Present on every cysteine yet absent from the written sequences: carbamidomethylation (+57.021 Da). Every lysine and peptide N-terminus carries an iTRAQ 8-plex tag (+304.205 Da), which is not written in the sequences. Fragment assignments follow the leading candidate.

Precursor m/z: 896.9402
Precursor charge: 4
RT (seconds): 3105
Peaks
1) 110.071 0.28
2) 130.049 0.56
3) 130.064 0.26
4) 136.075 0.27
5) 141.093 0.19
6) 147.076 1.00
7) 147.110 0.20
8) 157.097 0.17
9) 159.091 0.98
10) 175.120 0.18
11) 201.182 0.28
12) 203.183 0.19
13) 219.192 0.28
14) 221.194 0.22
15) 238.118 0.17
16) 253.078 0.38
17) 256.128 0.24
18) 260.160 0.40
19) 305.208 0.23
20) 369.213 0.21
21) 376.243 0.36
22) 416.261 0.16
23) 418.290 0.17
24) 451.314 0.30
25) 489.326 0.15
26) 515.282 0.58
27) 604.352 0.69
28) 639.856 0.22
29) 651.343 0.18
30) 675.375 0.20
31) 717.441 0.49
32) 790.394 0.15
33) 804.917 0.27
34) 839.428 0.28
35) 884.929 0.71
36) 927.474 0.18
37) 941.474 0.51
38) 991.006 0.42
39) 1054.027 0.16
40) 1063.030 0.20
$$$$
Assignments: 147.076 = y1 | 260.160 = y2 | 515.282 = y5 | 376.243 = b1 | 489.326 = b2 | 604.352 = b3 | 717.441 = b4 | 639.856 = b10(2+) | 675.375 = b11(2+) | 804.917 = b14(2+) | 884.929 = b15(2+) | 941.474 = b16(2+) | 991.006 = b17(2+) | 1063.030 = b19(2+) | 130.049 = y1-17 | 1054.027 = b19-18(2+) | 238.118 = internal PSA-18 | 256.128 = internal PSA | 369.213 = internal PSAL | 110.071 = immonium H | 159.091 = immonium W
Rank 1: AIDIPAQGHAASGDCIVSGWGALTEGGSSPSALQ
Reliability: strong, 90%
Precursor mass error: -5.7 ppm; Matched intensity: 67%; Specificity: one end was not made by the enzyme; Order not fixed by the main ion series: P5-A10, S12-D14, S18-G19, W20-S29, P30-A32

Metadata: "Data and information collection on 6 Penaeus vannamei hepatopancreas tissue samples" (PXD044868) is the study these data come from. The sample was obtained from Penaeus vannamei. Recorded for this sample: material: hepatopancreas; treatment: white spot syndrome virus infection; time: 12 h post infection. Digestion: trypsin. Data were collected on Q Exactive HF.